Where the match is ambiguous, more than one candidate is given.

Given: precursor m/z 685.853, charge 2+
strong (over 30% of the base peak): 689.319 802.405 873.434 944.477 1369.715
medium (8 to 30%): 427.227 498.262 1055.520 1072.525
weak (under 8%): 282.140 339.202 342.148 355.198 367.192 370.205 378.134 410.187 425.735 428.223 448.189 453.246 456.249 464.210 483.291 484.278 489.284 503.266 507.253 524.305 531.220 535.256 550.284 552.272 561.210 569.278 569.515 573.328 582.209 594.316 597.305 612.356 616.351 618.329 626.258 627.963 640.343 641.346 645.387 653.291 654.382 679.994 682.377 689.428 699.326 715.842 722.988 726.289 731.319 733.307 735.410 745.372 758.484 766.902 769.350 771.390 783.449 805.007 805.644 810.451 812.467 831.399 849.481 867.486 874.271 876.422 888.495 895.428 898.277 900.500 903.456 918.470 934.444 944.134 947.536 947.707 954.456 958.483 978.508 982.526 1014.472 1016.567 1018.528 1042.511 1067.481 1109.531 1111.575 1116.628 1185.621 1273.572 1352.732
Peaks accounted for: 503.266 y4, 689.319 y6 +AD, 802.405 y7 +I, 873.434 y8 +A, 944.477 y9 +A, 1072.525 y10 +Q, 1185.621 y11 +L, 427.227 b4, 498.262 b5 +A, 682.377 b7 +AI, 428.223 y8-18^2, 1055.520 y10-17, 282.140 b3-17, 552.272 b6-17, 735.410 b8-18
Putative IDs:
1. ANLQAAIADAEQR (99%)
Modifications: none | Molecular formula: C56H95N19O21 | Cleavages seen: 7 of 12 | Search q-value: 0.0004 | Observed mass: 1369.691 Da | Cleavage: one end was not made by the enzyme | Order taken from the database: A1-N2, A8-D9, A10-R13

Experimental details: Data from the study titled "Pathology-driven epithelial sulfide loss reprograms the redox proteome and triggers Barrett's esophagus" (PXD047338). Sample from Homo sapiens. Protease: trypsin. Measured on timsTOF Pro 2.